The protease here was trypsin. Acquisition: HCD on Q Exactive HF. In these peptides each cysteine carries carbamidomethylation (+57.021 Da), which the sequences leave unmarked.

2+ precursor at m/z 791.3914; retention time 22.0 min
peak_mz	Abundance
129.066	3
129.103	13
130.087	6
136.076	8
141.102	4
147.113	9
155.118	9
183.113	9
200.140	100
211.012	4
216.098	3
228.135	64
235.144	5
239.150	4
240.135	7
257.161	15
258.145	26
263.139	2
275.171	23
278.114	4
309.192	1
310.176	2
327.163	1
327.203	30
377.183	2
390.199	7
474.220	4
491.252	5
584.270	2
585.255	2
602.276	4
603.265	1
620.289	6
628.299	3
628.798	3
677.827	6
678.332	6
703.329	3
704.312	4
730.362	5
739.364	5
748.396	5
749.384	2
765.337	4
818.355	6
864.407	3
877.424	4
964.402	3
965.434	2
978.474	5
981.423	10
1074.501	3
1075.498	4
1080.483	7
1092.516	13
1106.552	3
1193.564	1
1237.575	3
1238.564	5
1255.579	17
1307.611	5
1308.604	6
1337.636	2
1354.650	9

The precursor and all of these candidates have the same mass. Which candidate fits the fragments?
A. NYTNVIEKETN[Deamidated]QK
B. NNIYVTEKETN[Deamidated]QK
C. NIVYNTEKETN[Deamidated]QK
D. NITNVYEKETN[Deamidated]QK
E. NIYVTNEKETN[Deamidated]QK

Selected: C, NIVYNTEKETN[Deamidated]QK.

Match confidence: near certain, 99%
Ion assignments: 147.113 (y1 +K) | 275.171 (y2 +Q) | 390.199 (y3 +N[Deamidated]) | 491.252 (y4 +T) | 620.289 (y5 +E) | 877.424 (y7 +EK) | 978.474 (y8 +T) | 1092.516 (y9 +N) | 1255.579 (y10 +Y) | 628.299 (y10 2+) | 1354.650 (y11 +V) | 677.827 (y11 2+) | 228.135 (b2 +NI) | 327.203 (b3 +V) | 1307.611 (b11) | 129.103 (y1-H2O) | 130.087 (y1-NH3) | 257.161 (y2-H2O) | 258.145 (y2-NH3) | 474.220 (y4-NH3) | 602.276 (y5-H2O) | 603.265 (y5-NH3) | 1075.498 (y9-NH3) | 1237.575 (y10-H2O) | 1238.564 (y10-NH3) | 309.192 (b3-H2O) | 310.176 (b3-NH3) | 200.140 (a2) | 216.098 (int. NT) | 235.144 (int. VY-CO) | 263.139 (int. VY) | 278.114 (int. YN) | 377.183 (int. VYN) | 136.076 (immonium Y) | 628.798 (y10 2+ iso1) | 678.332 (y11 2+ iso1) | 1308.604 (b11 iso1)